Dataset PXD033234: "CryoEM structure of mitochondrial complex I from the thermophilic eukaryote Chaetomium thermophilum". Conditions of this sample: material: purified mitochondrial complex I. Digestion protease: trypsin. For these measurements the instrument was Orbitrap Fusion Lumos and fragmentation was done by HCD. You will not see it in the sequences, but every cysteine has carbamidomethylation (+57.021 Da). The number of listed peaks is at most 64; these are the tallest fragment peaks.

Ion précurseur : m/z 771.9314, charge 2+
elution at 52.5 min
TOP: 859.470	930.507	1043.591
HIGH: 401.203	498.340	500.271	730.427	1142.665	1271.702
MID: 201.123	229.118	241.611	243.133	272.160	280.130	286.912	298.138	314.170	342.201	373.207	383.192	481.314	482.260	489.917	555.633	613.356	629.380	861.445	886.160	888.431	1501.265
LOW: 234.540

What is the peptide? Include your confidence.
SAIEVLAETMPILR
Match probability: 99%

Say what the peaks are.
498.340 → y4
629.380 → y5 +M
730.427 → y6 +T
859.470 → y7 +E
930.507 → y8 +A
1043.591 → y9 +L
1142.665 → y10 +V
1271.702 → y11 +E
272.160 → b3 +SAI
401.203 → b4 +E
500.271 → b5 +V
613.356 → b6 +L
481.314 → y4-NH3
383.192 → b4-H2O
482.260 → b5-H2O
373.207 → a4
201.123 → internal EV-CO
229.118 → internal EV
243.133 → internal IE
314.170 → internal AIE
342.201 → internal IEV

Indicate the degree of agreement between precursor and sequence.
The calculated value is m/z 771.9316, and the resulting error is -0.3 ppm.

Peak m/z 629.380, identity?
The ion at m/z 629.380 is y5, corresponding to the last 5 residues (MPILR), charge 1+.

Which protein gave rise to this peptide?
L-lactate dehydrogenase (cytochrome) (CTHT_0032370, G0S561, Chaetomium thermophilum), residues 364 to 377.

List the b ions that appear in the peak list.
b3, b4, b5 and b6.